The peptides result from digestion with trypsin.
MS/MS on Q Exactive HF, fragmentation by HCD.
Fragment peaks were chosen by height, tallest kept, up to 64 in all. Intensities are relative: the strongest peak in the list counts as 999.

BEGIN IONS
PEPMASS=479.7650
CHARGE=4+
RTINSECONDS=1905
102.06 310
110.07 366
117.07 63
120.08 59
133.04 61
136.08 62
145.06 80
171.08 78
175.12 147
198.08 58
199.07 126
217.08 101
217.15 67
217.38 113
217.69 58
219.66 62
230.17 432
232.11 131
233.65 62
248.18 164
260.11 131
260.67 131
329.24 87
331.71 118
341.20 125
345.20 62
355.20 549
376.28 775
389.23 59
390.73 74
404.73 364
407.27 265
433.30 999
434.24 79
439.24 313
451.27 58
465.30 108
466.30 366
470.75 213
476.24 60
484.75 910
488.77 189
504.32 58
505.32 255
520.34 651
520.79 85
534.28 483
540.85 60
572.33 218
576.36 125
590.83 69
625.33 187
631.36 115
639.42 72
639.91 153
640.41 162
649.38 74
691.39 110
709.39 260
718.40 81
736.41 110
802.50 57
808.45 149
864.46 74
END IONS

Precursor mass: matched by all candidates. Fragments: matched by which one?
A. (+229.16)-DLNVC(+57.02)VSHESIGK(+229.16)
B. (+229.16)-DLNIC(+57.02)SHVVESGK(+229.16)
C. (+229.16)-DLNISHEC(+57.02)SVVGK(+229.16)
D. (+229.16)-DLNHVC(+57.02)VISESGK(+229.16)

Best fit: D
For the b and y ions, the match counts are 5 for A, 8 for B, 5 for C and 16 for D.

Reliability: 99%
Interpreted peaks:
376.28 → y1
433.30 → y2
217.15 → y2²⁺
520.34 → y3
260.67 → y3²⁺
649.38 → y4
736.41 → y5
345.20 → b1
572.33 → b3
709.39 → b4
355.20 → b4²⁺
808.45 → b5
404.73 → b5²⁺
484.75 → b6²⁺
534.28 → b7²⁺
590.83 → b8²⁺
631.36 → y4-H2O
718.40 → y5-H2O
476.24 → b6-NH3²⁺
625.33 → b9-H2O²⁺
117.07 → internal SG-CO
145.06 → internal SG
199.07 → internal SE-H2O
217.08 → internal SE
232.11 → internal VC(+57.02)-CO
260.11 → internal VC(+57.02)
102.06 → immonium E
110.07 → immonium H
133.04 → immonium C(cam)
230.17 → intact tag